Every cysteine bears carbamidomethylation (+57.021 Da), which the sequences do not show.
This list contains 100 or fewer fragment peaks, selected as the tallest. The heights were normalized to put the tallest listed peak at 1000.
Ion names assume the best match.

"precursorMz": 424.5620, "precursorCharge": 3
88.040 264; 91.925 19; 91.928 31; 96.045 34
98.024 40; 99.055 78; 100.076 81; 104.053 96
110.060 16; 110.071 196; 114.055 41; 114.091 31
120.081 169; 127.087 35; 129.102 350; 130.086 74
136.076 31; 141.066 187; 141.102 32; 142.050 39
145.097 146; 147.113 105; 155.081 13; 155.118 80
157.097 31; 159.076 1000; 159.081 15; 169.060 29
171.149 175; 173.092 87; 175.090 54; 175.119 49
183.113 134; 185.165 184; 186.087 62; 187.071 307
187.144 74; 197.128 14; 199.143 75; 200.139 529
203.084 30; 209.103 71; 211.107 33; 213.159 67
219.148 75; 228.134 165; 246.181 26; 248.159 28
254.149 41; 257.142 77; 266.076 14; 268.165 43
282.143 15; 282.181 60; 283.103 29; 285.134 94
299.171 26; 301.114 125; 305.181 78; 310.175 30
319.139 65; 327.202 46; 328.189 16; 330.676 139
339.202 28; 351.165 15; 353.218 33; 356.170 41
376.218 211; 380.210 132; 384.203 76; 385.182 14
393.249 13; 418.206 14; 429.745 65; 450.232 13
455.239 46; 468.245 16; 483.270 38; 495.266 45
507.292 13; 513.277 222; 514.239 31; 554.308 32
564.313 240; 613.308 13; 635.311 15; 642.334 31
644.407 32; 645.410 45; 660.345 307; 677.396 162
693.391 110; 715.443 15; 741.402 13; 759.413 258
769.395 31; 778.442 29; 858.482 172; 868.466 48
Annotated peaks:
m/z 147.113: y1
m/z 248.159: y2
m/z 305.181: y3
m/z 376.218: y4
m/z 257.142: y5 2+
m/z 660.345: y6
m/z 330.676: y6 2+
m/z 380.210: y7 2+
m/z 858.482: y8
m/z 429.745: y8 2+
m/z 187.071: b2
m/z 301.114: b3
m/z 129.102: y1-H2O
m/z 130.086: y1-NH3
m/z 642.334: y6-H2O
m/z 169.060: b2-H2O
m/z 283.103: b3-H2O
m/z 88.040: a1
m/z 159.076: a2
m/z 171.149: VV-CO internal
m/z 185.165: IV-CO internal
m/z 186.087: AN internal
m/z 199.143: VV internal
m/z 200.139: NI-CO internal
m/z 209.103: HA internal
m/z 213.159: IV internal
m/z 228.134: NI internal
m/z 285.134: FH internal
m/z 299.171: ANI internal
m/z 327.202: NIV internal
m/z 356.170: FHA internal
m/z 384.203: VFH internal
m/z 455.239: VFHA internal
m/z 483.270: VVFH internal
m/z 110.071: Imm-H
m/z 120.081: Imm-F
Sequences that fit:
- DANIVVFHAGTK: 0.99
Modifications: none
Elemental formula: C57H90N16O17
Calculated monoisotopic mass: 1270.6670 Da
Backbone bonds with an ion: 10 of 11
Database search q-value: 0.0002
Protein's organism: Acetivibrio thermocellus
Another precursor seems to contribute: ATIGNFVK/2 at m/z 425.24, with b2 173.092, y2 246.181, y3 393.249, y4 507.292, y5 564.313, y6 677.396, y7 778.442

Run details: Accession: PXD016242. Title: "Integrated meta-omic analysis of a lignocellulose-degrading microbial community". Sample conditions: organism: SEM1b microbial consortium (Ruminiclostridium thermocellum, Coprothermobacter proteolyticus, Methanothermobacter thermautotrophicus and others); material: cells from culture; medium: spruce cellulose medium; time: 18 h. The digesting enzyme was trypsin. Tandem mass spectra were obtained on Q Exactive by means of HCD fragmentation.